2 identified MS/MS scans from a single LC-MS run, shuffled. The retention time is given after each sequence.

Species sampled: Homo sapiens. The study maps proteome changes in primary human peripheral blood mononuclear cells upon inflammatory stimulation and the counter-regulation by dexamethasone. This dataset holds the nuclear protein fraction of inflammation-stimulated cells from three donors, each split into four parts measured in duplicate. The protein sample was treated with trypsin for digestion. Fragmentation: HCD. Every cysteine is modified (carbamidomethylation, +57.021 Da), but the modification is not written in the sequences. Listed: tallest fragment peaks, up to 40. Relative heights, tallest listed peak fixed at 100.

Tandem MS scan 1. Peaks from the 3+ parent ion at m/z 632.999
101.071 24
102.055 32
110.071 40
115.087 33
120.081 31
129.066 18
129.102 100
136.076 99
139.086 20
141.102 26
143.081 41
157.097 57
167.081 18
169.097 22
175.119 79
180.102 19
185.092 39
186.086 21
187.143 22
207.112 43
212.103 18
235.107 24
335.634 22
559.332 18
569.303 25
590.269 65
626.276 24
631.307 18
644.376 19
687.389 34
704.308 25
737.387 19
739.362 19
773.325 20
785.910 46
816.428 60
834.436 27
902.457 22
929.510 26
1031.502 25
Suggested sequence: AASPPASASDLIEQQQKR, 99%
Identified fragments: 175.119 y1, 559.332 y4, 687.389 y5, 816.428 y6, 929.510 y7, 737.387 y13++, 785.910 y14++, 834.436 y15++, 143.081 b2, 212.103 b3-H2O, 115.087 a2, 101.071 imm Q, 102.055 imm E
Eluted at 41.5 min

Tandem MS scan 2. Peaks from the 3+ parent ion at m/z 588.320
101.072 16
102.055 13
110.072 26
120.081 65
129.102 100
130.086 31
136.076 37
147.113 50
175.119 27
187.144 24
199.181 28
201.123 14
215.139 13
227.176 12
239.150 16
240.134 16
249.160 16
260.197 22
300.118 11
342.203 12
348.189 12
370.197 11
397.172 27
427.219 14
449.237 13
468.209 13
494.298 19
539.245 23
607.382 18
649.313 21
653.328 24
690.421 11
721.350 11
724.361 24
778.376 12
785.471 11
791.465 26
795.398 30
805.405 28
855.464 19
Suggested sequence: KQPPSDAALTM[+15.9949]LSFIK, 99%
Identified fragments: 147.113 y1, 260.197 y2, 494.298 y4, 607.382 y5, 855.464 y7, 653.328 b6, 724.361 b7, 795.398 b8, 129.102 y1-H2O, 130.086 y1-NH3, 690.421 y6-CH4SO, 791.465 y7-CH4SO, 239.150 b2-H2O, 240.134 b2-NH3, 120.081 b2-H2O++, 778.376 b8-NH3, 300.118 PSD internal, 348.189 LSF internal, 397.172 PPSD internal, 468.209 PPSDA internal, 539.245 PPSDAA internal, 101.072 imm Q
Eluted at 111.0 min